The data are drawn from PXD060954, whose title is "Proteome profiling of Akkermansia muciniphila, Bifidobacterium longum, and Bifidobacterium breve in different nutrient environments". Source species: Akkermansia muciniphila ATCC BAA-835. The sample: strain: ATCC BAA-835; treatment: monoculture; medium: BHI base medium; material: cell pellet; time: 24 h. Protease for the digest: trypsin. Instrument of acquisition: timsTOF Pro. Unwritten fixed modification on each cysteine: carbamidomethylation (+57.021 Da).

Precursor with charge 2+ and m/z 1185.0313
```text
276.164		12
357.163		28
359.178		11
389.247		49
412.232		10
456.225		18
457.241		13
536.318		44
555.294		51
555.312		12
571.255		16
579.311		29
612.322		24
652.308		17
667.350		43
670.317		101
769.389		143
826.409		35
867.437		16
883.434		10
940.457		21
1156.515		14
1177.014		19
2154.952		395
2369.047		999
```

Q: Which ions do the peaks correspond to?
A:
- 276.164: y2
- 389.247: y3
- 536.318: y4
- 667.350: y5
- 867.437: y7
- 1156.515: y9
- 2154.952: y20
- 571.255: b5
- 670.317: b6
- 769.389: b7
- 826.409: b8
- 883.434: b9
- 940.457: b10
- 652.308: b6-H2O
- 2369.047: precursor
- 456.225: VPVC internal
- 555.294: PVCVV internal

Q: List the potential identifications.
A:
1. DVPVCVVGGGDSACEEAMFLTR (prob. 99%)

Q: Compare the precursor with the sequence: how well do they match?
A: The theoretical m/z is 1185.0322, which gives an error of -0.7 ppm.

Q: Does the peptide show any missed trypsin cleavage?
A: Count: 0.